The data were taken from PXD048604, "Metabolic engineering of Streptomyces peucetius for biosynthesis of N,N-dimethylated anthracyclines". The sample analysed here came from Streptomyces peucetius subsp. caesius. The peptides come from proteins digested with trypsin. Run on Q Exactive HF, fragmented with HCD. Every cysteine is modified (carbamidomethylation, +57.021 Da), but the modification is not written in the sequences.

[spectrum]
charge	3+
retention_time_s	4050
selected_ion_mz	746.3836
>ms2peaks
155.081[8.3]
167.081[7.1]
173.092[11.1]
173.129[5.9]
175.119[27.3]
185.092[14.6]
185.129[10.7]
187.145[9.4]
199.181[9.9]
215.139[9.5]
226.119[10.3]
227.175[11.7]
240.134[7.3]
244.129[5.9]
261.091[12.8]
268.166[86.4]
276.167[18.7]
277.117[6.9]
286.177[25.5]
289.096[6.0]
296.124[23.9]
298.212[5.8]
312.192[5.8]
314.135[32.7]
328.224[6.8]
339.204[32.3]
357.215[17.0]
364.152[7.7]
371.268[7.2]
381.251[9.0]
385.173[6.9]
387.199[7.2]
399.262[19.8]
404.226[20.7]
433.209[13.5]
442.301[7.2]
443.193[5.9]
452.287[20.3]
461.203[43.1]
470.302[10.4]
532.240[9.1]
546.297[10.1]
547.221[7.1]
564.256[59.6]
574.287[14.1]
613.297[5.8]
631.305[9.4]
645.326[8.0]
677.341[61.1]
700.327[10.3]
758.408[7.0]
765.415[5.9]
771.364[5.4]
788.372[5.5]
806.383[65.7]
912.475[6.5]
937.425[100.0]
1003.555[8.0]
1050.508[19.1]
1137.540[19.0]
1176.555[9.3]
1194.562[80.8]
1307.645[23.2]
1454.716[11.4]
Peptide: ATILAPSEFIGSIMELCQTR [high]
Mods: only the fixed ones; Elemental formula: C97H161N25O31S2; Monoisotopic mass: 2236.1232 Da; Precursor mass error: +2.6 ppm; Share of listed intensity explained: 85%; Bonds covered: 16 of 19; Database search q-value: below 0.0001; From protein: Elongation factor 4 (lepA, A0ABY6I518); Location: 424-443; Species: Streptomyces peucetius; Order taken from the database: A1-T2, P6-E8
Annotated peaks:
y7: 937.425
b3-H2O: 268.166
y10: 1194.562
y6: 806.383
y5: 677.341
y4: 564.256
int PSEF: 461.203
int PSE: 314.135
y1: 175.119
b3: 286.177
int PSE-H2O: 296.124
y11: 1307.645
y3: 404.226
b5-H2O: 452.287
b4: 399.262
y8: 1050.508
y9: 1137.540
y2: 276.167
int PS: 185.092
int PSEFI: 574.287
int ME: 261.091
int IL: 227.175
y12: 1454.716
b2: 173.092
int LA: 185.129
b5: 470.302
int IL-CO: 199.181
int TI: 215.139
int TI-CO: 187.145
int PSEFIG: 631.305
y10-H2O: 1176.555
b4-H2O: 381.251
b2-H2O: 155.081
y11-H2O²⁺: 645.326
int SEF: 364.152
a4: 371.268
a5: 442.301
y3-NH3: 387.199
int PS-H2O: 167.081
int EF: 277.117
int APSE: 385.173
int TIL: 328.224
int CQ: 289.096
b8-H2O: 765.415
int ILA: 298.212
y6-H2O: 788.372